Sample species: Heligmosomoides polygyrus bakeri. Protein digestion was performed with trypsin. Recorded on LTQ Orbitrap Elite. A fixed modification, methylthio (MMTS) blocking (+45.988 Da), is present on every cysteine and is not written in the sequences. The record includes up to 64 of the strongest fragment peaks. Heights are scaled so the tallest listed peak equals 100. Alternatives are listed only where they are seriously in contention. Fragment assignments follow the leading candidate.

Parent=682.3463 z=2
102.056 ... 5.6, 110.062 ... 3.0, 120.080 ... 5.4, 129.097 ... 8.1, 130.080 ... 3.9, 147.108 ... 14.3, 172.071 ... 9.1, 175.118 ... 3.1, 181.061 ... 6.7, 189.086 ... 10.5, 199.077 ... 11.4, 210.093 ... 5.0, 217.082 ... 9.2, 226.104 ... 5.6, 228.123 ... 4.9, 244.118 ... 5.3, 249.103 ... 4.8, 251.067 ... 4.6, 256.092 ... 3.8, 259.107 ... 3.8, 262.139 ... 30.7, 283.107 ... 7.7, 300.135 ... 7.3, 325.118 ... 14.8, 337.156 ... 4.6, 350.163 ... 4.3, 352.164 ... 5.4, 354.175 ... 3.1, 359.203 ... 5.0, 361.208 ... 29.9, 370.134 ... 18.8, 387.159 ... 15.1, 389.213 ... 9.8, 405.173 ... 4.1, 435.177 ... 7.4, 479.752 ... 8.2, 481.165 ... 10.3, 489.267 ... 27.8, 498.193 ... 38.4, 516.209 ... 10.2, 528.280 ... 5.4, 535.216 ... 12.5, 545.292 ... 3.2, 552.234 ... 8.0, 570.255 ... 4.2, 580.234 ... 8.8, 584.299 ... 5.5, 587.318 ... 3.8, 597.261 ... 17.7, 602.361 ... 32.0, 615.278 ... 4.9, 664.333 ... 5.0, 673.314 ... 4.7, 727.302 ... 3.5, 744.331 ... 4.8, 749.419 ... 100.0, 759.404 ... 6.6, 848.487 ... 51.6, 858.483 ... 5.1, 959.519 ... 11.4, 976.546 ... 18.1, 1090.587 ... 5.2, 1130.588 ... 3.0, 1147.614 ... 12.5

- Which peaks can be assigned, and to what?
  y2 +DK = 262.14; y3 +V = 361.21; y4 +Q = 489.27; y6 +FL = 749.42; y7 +V = 848.49; y8 +Q = 976.55; y9 +N = 1090.59; y10 +G = 1147.61; b2 +ES = 217.08; b5 +GNQ = 516.21; b6 +V = 615.28; y8-17 = 959.52; y10-17 = 1130.59; b3-18 = 256.09; b4-18 = 370.13; b5-18 = 498.19; b6-18 = 597.26; b7-18 = 744.33; a1 = 102.06; a2 = 189.09; int. GN = 172.07; int. SGNQ = 387.16; Imm-F = 120.08

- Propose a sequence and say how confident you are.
  #1 ESGNQVFLQVDK, 99%

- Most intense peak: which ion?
  Ion: y6. m/z: 749.419. Corresponds to the last 6 residues (FLQVDK), charge 1+.